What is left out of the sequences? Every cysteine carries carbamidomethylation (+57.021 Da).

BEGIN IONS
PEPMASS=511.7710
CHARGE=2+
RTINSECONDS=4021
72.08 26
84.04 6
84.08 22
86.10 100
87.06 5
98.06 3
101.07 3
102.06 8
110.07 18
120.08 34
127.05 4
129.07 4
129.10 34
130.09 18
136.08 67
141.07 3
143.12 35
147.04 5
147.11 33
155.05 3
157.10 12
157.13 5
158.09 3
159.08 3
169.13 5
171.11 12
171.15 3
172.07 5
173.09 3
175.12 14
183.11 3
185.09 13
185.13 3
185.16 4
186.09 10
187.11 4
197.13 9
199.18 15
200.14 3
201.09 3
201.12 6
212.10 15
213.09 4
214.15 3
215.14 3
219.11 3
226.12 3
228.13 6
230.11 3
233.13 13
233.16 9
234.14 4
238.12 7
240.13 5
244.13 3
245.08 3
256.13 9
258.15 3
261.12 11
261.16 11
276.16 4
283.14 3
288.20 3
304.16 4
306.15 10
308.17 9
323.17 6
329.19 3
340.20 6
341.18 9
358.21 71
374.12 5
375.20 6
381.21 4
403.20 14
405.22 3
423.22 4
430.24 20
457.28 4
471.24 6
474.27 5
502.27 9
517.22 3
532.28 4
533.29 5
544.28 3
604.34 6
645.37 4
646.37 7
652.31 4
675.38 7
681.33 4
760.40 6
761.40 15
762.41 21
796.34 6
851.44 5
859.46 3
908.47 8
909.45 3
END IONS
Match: YPSAFVPNK
Confidence in the match: very high
Elemental formula: C49H71N11O13
Monoisotopic mass: 1021.5233 Da
Backbone bonds with an ion: 8 of 8
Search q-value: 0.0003
Protein match: Hypoxia up-regulated protein 1 (CELE_T24H7.2, Q22758)
Position in protein: 662-670
Neutral mass: 1021.527 Da
Peak identities: 147.11: y1; 261.16: y2; 358.21: y3; 457.28: y4; 604.34: y5; 675.38: y6; 762.41: y7; 859.46: y8; 430.24: y8++; 261.12: b2; 129.10: y1-H2O; 130.09: y1-NH3; 244.13: y2-NH3; 340.20: y3-H2O; 341.18: y3-NH3; 233.13: a2; 238.12: internal-PSA-H2O; 256.13: internal-PSA; 306.15: internal-SAF; 403.20: internal-PSAF; 502.27: internal-PSAFV; 72.08: Imm-V; 84.08: Imm-K-NH3; 87.06: Imm-N; 120.08: Imm-F; 136.08: Imm-Y

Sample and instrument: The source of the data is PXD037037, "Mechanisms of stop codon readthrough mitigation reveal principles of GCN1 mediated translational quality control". The study covers Caenorhabditis elegans and Homo sapiens. Proteins were subjected to digestion with trypsin. The fragmentation method was HCD, and the measurements were made on Q Exactive HF.